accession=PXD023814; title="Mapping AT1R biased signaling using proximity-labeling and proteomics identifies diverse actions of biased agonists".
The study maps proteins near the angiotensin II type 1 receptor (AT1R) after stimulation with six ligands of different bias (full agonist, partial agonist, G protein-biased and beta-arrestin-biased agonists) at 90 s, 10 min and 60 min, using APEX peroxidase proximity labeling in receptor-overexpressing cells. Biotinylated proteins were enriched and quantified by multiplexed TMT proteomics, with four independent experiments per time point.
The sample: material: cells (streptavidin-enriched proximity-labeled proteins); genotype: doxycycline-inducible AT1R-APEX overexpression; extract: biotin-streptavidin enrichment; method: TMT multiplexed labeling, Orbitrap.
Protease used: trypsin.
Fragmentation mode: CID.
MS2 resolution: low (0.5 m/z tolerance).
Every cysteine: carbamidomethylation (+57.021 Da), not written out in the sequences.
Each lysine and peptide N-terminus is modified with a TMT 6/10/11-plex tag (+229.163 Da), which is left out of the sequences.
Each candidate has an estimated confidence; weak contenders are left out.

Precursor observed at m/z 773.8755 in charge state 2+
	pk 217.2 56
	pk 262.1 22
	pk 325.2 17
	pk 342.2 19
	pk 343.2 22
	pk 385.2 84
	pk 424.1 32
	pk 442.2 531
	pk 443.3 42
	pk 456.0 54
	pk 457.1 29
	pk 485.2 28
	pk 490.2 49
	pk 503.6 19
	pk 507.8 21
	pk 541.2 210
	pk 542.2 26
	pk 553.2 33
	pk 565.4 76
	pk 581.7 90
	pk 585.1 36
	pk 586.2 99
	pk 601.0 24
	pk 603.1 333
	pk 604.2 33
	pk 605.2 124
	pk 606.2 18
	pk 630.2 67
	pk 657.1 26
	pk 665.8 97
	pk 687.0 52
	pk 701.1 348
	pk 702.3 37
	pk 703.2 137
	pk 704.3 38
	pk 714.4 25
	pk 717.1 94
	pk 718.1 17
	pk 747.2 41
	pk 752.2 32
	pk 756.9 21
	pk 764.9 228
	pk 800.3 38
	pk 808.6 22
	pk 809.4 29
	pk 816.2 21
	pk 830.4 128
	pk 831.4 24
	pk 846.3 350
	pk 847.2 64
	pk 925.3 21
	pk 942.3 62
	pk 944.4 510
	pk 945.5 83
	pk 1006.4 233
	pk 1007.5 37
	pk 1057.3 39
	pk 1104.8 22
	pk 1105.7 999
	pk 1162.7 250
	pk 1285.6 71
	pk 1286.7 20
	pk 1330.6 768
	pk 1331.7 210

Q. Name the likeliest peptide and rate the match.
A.
1) MADEAVCVGPAPT | almost certain, 99%

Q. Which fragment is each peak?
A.
  217.2 y2
  385.2 y4
  424.1 y5-18
  442.2 y5
  443.3 y5 isotope
  541.2 y6
  542.2 y6 isotope
  701.1 y7
  702.3 y7 isotope
  747.2 b5
  764.9 precursor-18^2
  800.3 y8
  846.3 b6
  847.2 b6 isotope
  1006.4 b7
  1007.5 b7 isotope
  1105.7 b8
  1162.7 b9
  1330.6 b11
  1331.7 b11 isotope

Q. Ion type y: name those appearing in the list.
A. y2, y4, y5, y6, y7 and y8.

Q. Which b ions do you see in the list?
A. b5, b6, b7, b8, b9 and b11.